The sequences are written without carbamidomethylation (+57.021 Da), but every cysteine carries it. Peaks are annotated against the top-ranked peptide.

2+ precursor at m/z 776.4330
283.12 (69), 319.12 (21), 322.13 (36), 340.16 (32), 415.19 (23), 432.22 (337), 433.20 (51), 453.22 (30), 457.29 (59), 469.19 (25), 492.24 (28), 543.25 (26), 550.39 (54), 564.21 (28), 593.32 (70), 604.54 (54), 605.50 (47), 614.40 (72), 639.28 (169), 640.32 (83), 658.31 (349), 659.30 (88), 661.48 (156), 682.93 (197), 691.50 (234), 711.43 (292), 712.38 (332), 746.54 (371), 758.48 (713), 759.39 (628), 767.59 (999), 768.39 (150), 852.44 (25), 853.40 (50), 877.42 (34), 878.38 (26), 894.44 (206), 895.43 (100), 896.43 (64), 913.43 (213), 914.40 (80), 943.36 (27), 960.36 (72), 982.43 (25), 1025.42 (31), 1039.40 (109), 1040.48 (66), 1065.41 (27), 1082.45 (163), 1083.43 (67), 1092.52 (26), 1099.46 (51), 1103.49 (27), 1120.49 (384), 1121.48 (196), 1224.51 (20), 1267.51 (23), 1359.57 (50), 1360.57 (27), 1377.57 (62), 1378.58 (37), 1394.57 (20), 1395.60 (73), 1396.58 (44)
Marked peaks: 319.12: y3, 415.19: y4-17, 432.22: y4, 433.20: y4+i, 453.22: b5, 457.29: y8(2+), 492.24: b6-18, 543.25: y5-18, 550.39: y10(2+), 614.40: y11(2+), 639.28: b7, 658.31: y6, 659.30: y6+i, 691.50: y13(2+), 767.59: precursor-18(2+), 877.42: b9-17, 894.44: b9, 913.43: y8, 914.40: y8+i, 1025.42: y9-17, 1082.45: y10-17, 1083.43: y10-17+i, 1092.52: a11, 1099.46: y10, 1103.49: b11-17, 1120.49: b11, 1121.48: b11+i, 1377.57: b14, 1378.58: b14+i
Best match: LGPGKGEVRPELGSR
Conf.: secure
Formula: C66H114N22O21; Cleavages seen: 8 of 14; Organism: Homo sapiens; Precursor neutral mass: 1550.851 Da; Order taken from the database: L1-G2, P3-G4, G6-E7, V8-R9, P10-E11, G13-S14

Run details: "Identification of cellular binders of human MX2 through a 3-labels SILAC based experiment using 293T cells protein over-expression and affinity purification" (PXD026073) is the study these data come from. The sample was sourced from Homo sapiens. Conditions of this sample: strain: 293T; material: cell lysate; extract: streptavidin affinity purification. Digestion: trypsin. What were the spectra measured on? LTQ Orbitrap Velos. Expect fragment mass errors of up to 0.5 m/z.